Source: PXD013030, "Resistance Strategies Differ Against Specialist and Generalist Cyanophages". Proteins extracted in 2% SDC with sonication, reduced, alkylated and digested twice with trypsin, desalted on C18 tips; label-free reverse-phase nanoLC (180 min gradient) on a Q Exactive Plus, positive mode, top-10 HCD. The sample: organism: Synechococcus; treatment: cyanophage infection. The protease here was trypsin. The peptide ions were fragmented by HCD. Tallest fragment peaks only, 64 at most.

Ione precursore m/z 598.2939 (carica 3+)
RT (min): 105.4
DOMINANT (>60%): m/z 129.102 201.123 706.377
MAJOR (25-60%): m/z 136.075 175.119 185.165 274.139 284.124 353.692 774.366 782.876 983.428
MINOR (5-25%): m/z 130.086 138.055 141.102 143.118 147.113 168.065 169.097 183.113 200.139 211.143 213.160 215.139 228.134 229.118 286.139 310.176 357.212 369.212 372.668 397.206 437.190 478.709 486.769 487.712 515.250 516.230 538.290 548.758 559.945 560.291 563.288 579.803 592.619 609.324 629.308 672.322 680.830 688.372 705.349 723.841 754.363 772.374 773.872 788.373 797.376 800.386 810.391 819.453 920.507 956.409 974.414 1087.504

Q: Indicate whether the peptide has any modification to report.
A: No, nothing to report.

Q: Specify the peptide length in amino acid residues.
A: Peptide length = 15 residues.

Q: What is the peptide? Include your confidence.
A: AKEYHDETLPADIYK
Reliability: confident

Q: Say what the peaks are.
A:
  129.102 y1-H2O
  130.086 y1-NH3
  136.075 imm Y
  147.113 y1
  183.113 b2-NH3
  200.139 b2
  284.124 internal-PAD
  310.176 y2
  353.692 y6++
  372.668 b6++
  397.206 internal-LPAD
  437.190 b7++
  478.709 b8-H2O++
  487.712 b8++
  538.290 y4
  592.619 prec-NH3+++
  609.324 y5
  629.308 b5
  688.372 y6-H2O
  706.377 y6
  723.841 y12-H2O++
  788.373 y13-H2O++
  797.376 y13++
  819.453 y7
  920.507 y8
  956.409 b8-H2O
  974.414 b8
  1087.504 b9